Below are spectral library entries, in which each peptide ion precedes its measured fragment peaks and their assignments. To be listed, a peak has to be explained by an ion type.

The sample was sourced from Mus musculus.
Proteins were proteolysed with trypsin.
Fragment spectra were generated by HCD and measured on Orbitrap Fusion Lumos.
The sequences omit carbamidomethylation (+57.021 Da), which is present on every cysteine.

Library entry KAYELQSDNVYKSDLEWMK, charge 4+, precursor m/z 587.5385
    159.09 <16> immonium W
    278.15 <19> y(2)
    317.11 <13> SDN internal
    363.20 <17> b(3)
    464.24 <30> y(3)
    474.23 <21> b(4)-H2O
    492.25 <90> b(4)
    593.28 <15> y(4)
    600.29 <35> y(9)^2
    605.33 <77> b(5)
    649.83 <15> y(10)^2
    706.36 <23> y(5)
    706.85 <33> y(11)^2
    707.35 <44> y(11)^2 iso1
    733.38 <21> b(6)
    764.36 <19> y(12)^2
    799.37 <37> y(13)-NH3^2
    807.87 <100> y(13)^2
    821.39 <16> y(6)
    863.40 <31> y(14)-NH3^2
    908.42 <68> y(7)
    1036.51 <29> y(8)
    1199.58 <30> y(9)
    1200.58 <31> y(9) iso1
Confidence in the match: secure, 99%

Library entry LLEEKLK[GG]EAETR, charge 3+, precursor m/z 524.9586
    199.18 <51> a(2)
    227.18 <14> b(2)
    276.17 <15> y(2)
    476.24 <8> y(4)
    544.81 <19> y(8)^2
    600.32 <8> y(9)-H2O^2
    605.29 <18> y(5)
    609.33 <26> y(9)^2
    664.84 <64> y(10)-H2O^2
    673.85 <100> y(10)^2
    730.39 <52> y(11)^2
    847.42 <19> y(6)
    960.51 <16> y(7)
Confidence in the match: secure, 99%

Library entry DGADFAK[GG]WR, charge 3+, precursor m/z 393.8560
    120.08 <50> immonium F
    129.07 <5> GA internal
    145.06 <19> a(2)
    159.09 <5> immonium W
    173.06 <36> b(2)
    175.12 <28> y(1)
    235.11 <50> DF-CO internal
    244.09 <17> b(3)
    263.10 <14> DF internal
    334.14 <6> ADF internal
    337.69 <6> y(4)^2
    344.17 <7> y(2)-NH3
    359.12 <14> b(4)
    361.20 <100> y(2)
    603.33 <60> y(3)
    674.37 <61> y(4)
    821.44 <10> y(5)
    822.44 <10> y(5) iso1
    936.46 <6> y(6)
Confidence in the match: secure, 99%